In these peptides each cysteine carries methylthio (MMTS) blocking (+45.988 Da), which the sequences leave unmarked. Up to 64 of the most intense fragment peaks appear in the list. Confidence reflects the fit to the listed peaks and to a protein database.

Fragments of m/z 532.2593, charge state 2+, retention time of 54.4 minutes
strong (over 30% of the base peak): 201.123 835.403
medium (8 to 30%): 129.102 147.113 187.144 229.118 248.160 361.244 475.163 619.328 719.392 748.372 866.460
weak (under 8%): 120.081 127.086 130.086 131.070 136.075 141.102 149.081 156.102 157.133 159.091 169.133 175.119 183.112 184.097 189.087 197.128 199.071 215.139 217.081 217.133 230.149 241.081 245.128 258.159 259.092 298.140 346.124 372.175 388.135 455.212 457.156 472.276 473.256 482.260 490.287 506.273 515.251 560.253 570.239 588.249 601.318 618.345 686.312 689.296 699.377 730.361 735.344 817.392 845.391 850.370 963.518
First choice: DLSEEELTK [99%]
Modified residues: none
Intensity explained: 72%
Bond coverage: 7 of 8
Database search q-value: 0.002
Assigned peaks:
  147.113 y1
  248.160 y2
  361.244 y3
  490.287 y4
  619.328 y5
  748.372 y6
  835.403 y7
  229.118 b2
  129.102 y1-H2O
  130.086 y1-NH3
  230.149 y2-H2O
  472.276 y4-H2O
  473.256 y4-NH3
  601.318 y5-H2O
  730.361 y6-H2O
  817.392 y7-H2O
  298.140 b3-H2O
  201.123 a2
  187.144 internal LT-CO
  189.087 internal SE-CO
  197.128 internal LT-H2O
  199.071 internal SE-H2O
  215.139 internal LT
  217.081 internal SE
  241.081 internal EE-H2O
  259.092 internal EE
  346.124 internal SEE
  372.175 internal EEL
  388.135 internal EEE
  475.163 internal SEEE

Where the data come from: organism=Marchantia polymorpha. Proteins were digested with trypsin. Instrument = Orbitrap Exploris 480; fragmentation = HCD.